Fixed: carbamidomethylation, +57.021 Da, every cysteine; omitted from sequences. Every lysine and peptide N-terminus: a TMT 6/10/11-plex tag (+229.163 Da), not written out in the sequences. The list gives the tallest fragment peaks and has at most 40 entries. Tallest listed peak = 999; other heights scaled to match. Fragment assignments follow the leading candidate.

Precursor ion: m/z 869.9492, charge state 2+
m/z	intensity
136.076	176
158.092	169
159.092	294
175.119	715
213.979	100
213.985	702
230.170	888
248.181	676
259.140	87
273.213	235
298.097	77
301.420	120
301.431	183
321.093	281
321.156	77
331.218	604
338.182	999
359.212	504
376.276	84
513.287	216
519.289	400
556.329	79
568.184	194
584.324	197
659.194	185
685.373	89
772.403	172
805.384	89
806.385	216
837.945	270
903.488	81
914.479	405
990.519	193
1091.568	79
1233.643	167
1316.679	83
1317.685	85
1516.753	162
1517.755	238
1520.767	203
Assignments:
175.12 → y1
519.29 → y5
903.49 → y9
990.52 → y10
1233.64 → y13
359.21 → b1
1091.57 → b9
158.09 → y1-NH3
259.14 → y2-NH3
1316.68 → y14-CH4SO
513.29 → b3-CH4SO
584.32 → b4-CH4SO
685.37 → b5-CH4SO
772.40 → b6-CH4SO
914.48 → b8-CH4SO
331.22 → a1
837.95 → p-CH4SO 2+
230.17 → tag ion
1317.69 → y14-CH4SO isotope
Proposed sequence: EM(ox)AATSAAIEAATTR
Reliability: secure, 99%
Mods: oxidation on M2
Elemental formula: C68[13C]4H124N19[15N]O27S
Monoisotopic mass: 1737.8770 Da
Precursor mass error: +3.9 ppm
Share of listed intensity explained: 50%
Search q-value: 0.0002
Measured neutral mass: 1737.884 Da

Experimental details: Origin (species): Mus musculus. The peptides result from digestion with trypsin. These are HCD spectra acquired on Q Exactive HF.